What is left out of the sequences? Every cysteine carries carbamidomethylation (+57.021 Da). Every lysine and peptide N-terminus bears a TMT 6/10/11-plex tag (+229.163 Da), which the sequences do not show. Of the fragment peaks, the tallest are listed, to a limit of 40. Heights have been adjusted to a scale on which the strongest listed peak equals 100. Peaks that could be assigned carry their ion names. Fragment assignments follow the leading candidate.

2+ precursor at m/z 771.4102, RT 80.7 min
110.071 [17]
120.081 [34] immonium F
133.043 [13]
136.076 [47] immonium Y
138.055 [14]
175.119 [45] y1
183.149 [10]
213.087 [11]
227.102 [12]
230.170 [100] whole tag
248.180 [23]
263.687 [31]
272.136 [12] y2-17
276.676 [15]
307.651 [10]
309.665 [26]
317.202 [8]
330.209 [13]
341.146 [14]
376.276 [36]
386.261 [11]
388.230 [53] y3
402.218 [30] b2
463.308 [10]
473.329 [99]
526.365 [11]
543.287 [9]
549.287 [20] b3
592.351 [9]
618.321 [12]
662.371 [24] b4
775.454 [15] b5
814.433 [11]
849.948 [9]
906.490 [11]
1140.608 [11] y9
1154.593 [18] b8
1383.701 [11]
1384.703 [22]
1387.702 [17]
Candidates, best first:
#1 GDFIITYDVNR, probability 0.99
Calculated monoisotopic mass: 1540.8088 Da
Precursor error: -1.9 ppm
Matched intensity: 45%
Backbone bonds with an ion: 6 of 10
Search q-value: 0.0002
From protein: Inter-alpha-trypsin inhibitor heavy chain H3 (ITIH3, P56652)
Species: Bos taurus
Measured neutral mass: 1540.806 Da

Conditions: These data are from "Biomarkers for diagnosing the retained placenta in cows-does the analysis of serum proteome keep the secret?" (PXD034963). The analysed material came from Bos taurus. Experimental condition: material: serum; time: 12-24 h after calving; mixed groups: retained placenta and physiologic puerperium samples plus pooled internal standard. The protein sample was treated with trypsin for digestion. MS used: Q Exactive.